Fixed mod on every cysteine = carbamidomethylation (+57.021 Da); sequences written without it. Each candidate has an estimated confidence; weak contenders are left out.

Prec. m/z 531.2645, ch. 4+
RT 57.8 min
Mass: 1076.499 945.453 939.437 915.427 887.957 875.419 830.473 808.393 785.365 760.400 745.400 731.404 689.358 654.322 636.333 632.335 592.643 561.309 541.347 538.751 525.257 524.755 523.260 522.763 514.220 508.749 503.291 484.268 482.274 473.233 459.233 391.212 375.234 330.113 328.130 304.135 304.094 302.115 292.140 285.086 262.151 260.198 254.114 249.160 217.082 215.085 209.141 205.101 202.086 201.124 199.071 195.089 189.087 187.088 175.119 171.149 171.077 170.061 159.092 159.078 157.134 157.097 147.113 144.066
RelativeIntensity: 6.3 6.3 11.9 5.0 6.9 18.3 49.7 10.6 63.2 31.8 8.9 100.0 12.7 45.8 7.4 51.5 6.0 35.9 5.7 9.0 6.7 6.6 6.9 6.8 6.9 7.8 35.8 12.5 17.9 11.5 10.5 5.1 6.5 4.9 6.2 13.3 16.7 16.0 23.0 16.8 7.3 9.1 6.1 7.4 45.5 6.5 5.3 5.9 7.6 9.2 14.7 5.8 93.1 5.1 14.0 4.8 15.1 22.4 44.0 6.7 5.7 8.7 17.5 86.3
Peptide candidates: {"DTMGDLPRDPGHVVEQLSR": "99%"}
Monoisotopic mass: 2121.0273 Da
Mass error: +0.7 ppm
Cleavages seen: 12 of 18
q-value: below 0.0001
Observed mass: 2121.029 Da
Residues whose order the peaks leave open: D1-T2, G4-L6, P7-D9, P10-G11
Ion assignments: y1 at 175.119, a2 at 189.087, internal-GH at 195.089, b2-H2O at 199.071, internal-LS at 201.124, b2 at 217.082, y2 at 262.151, internal-PGH at 292.140, internal-MGD at 304.094, b3-H2O at 330.113, y3 at 375.234, internal-DLPR at 482.274, y8(2+) at 484.268, y4 at 503.291, internal-PRDPG at 523.260, y10(2+) at 561.309, y5 at 632.335, y6 at 731.404, y13(2+) at 745.400, y7 at 830.473, y16(2+) at 887.957

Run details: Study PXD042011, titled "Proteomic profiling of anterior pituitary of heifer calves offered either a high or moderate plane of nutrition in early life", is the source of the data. Sample source (organism): Bos taurus. The study asks how an enhanced plane of nutrition in early life affects the anterior pituitary proteome of heifer calves. Calves were fed a high or moderate plane of nutrition from 3 to 21 weeks of age. Anterior pituitary tissue was then harvested for label-free proteomics. Recorded for this sample: material: anterior pituitary; time: 21 weeks of age. Digestion was done with trypsin. Acquisition: HCD on Q Exactive HF.